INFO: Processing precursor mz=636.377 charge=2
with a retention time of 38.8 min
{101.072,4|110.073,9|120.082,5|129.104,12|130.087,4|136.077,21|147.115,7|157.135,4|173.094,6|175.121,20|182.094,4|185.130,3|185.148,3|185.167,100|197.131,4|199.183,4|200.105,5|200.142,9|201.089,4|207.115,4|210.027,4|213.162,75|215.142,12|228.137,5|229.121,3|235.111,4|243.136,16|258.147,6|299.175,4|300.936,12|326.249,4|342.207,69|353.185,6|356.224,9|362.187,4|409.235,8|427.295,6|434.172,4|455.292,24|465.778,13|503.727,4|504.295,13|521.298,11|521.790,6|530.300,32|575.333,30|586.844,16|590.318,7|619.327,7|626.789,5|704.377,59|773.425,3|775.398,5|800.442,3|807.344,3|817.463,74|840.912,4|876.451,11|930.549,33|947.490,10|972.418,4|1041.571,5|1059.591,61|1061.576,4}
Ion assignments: y1 at 175.121, y4 at 504.295, y5 at 575.333, y6 at 704.377, y7 at 817.463, y7++ at 409.235, y8 at 930.549, y8++ at 465.778, y9 at 1059.591, y9++ at 530.300, y10++ at 586.844, b2 at 213.162, b3 at 342.207, b4 at 455.292, y7-NH3 at 800.442, y9-H2O++ at 521.298, y9-NH3++ at 521.790, a2 at 185.167, a4 at 427.295, internal-EA-CO at 173.094, internal-EA at 201.089, internal-IE-CO at 215.142, internal-IE at 243.136, internal-IEI at 356.224
Proposed sequence: VIEIIEASNKR
Reliability: 0.99
Lower-ranked matches: none found
Modified residues: none
Elemental formula: C55H98N16O18
Monoisotopic mass: 1270.7245 Da
Intensity explained: 75%
Backbone bonds with an ion: 8 of 10
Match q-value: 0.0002
Source protein: 23S rRNA (Uracil(1939)-C(5))-methyltransferase RlmD (rlmD, A0AB35FXE6)

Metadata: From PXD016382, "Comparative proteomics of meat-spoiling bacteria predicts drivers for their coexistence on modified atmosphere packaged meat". Sample details: material: bacterial cells; medium: meat simulation medium; time: exponential growth phase. Digestion: trypsin. Setup: Q Exactive HF-X, HCD.